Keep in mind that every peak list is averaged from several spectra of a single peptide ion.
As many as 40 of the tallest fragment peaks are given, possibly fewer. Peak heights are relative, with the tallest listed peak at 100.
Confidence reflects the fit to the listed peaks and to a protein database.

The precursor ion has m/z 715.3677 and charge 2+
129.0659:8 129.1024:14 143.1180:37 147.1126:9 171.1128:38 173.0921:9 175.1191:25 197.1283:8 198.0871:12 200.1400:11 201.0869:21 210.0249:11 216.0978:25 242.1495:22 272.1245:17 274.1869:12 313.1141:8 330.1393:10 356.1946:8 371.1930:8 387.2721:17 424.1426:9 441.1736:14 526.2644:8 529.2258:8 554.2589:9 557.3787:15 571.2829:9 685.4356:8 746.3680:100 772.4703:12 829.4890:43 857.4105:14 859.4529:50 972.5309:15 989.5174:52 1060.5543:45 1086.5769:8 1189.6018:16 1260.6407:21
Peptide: GASQNIIPS(fo)STGAAK
P(correct): 0.40
Lower-ranked matches: GASQNIIPSS(fo)TGAAK (0.40); GASQNIIPSST(fo)GAAK (0.15)
Source protein: Glyceraldehyde-3-phosphate dehydrogenase A (gapA, P0A9B2)
Assignments, taking the likeliest candidate: 746.3680 is y8, 859.4529 is y9, 216.0978 is b3, 972.5309 is y10, 129.1024 is y1-H2O, 441.1736 is b5-NH3, 198.0871 is b3-H2O, 200.1400 is y2-H2O, 330.1393 is int SQN, 571.2829 is b6, 554.2589 is b6-NH3, 147.1126 is y1, 129.0659 is b2, 356.1946 is int QNI, 1086.5769 is y11, 529.2258 is int PS(fo)STGA

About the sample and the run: The sample material stems from Escherichia coli. Spectra were acquired by HCD fragmentation.